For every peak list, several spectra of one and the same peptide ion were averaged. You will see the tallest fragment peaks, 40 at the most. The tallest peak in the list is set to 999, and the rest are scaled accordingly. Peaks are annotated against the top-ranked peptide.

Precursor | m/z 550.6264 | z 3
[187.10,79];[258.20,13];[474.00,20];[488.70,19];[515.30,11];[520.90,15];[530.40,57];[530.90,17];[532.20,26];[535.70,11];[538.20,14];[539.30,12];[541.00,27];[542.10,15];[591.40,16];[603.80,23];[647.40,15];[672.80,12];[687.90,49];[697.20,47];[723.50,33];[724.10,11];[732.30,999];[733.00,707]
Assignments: 187.10 = y2, 474.00 = b9++, 530.40 = b10++, 603.80 = b11++, 687.90 = b13-H2O++, 697.20 = b13++, 723.50 = b14-H2O++, 732.30 = b14++
Best hit: IHHGESVSVLFSVAPA, probability 0.90
Modifications: none; Calculated mass: 1648.8573 Da; Intensity explained: 58%; Bond coverage: 5 of 15; From protein: Ribose-phosphate pyrophosphokinase 2 (SPCC1620.06c, O94413); Protein's organism: Schizosaccharomyces pombe; Residues the ladder does not order: I1-V9, S12-V13, P15-A16

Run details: Organism: Schizosaccharomyces pombe. Fragmentation used: CID. MS2 resolution: low (0.5 m/z tolerance).